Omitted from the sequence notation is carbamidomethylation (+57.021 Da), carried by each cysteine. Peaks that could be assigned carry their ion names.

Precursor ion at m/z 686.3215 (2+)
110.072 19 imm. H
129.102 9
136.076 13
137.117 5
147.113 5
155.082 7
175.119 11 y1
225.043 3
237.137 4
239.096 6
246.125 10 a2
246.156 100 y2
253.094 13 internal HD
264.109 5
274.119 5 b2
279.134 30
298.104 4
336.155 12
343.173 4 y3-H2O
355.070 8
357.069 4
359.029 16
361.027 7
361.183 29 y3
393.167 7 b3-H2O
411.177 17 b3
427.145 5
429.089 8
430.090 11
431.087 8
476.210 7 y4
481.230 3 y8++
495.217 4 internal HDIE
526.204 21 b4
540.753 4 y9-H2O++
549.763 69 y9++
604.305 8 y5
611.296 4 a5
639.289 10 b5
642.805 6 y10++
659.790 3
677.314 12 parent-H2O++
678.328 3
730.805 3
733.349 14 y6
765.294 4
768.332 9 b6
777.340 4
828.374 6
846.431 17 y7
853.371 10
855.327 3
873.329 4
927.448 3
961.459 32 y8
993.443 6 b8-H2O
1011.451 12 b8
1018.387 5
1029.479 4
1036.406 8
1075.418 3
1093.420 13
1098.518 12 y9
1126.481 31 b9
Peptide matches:
1) SWHDIEKDN[Deamidated]AR (0.99)
Modifications: deamidation on N9 | Molecular formula: C58H86N18O21 | Calculated mass: 1370.6215 Da | Precursor mass error: +5.1 ppm | Cleavages seen: 10 of 10 | Species: Homo sapiens | Measured neutral mass: 1370.628 Da

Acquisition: The sample was taken from Homo sapiens. Recorded for this sample: material: prostate tissue, FFPE radical prostatectomy; extract: whole cell protein extract, FASP digest; method: super-SILAC spike-in, SAX fractionation, Q Exactive. The digesting enzyme was trypsin. Precursors were fragmented using HCD.